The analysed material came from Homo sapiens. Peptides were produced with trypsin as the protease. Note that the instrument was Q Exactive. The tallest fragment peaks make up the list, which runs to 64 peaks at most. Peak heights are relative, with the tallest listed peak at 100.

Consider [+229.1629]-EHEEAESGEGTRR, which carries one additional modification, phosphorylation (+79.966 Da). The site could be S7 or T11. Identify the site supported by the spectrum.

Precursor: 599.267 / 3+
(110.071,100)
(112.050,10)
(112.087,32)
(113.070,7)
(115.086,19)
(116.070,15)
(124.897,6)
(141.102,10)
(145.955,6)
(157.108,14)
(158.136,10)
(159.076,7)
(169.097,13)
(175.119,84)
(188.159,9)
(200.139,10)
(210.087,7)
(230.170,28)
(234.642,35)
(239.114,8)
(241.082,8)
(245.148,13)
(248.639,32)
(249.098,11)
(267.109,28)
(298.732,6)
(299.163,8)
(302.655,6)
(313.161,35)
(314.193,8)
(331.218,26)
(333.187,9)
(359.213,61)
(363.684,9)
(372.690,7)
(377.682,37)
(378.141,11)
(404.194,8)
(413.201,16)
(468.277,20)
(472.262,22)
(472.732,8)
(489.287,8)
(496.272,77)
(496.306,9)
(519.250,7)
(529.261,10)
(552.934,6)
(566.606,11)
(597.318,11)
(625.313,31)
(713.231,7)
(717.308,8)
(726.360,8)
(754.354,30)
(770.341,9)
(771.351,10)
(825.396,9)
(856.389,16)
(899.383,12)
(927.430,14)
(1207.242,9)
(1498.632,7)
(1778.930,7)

y(4)++ at 245.148 and y(4)+ at 489.287 will fit S7 but will not fit T11. Position of the modification: S7. Written out: [+229.1629]-EHEEAES[+79.9663]GEGTRR.

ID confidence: confident, 99%
Assigned peaks:
110.071  Imm-H
112.087  Imm-R-NH3
157.108  y(1)-H2O+
159.076  internal GT
175.119  y(1)+
230.170  whole tag
239.114  internal HE-CO
245.148  y(4)++
248.639  b(2)++
249.098  internal HE-H2O
267.109  internal HE
313.161  b(3)++
314.193  y(2)-NH3+
331.218  y(2)+
359.213  b(1)+
372.690  y(7)-H3PO4++
377.682  b(4)++
404.194  b(5)-H2O++
413.201  b(5)++
468.277  a(2)+
472.262  y(4)-NH3+
472.732  y(9)-H3PO4++
489.287  y(4)+
496.272  b(2)+
566.606  prec-H3PO4+++
597.318  a(3)+
625.313  b(3)+
726.360  a(4)+
754.354  b(4)+
825.396  b(5)+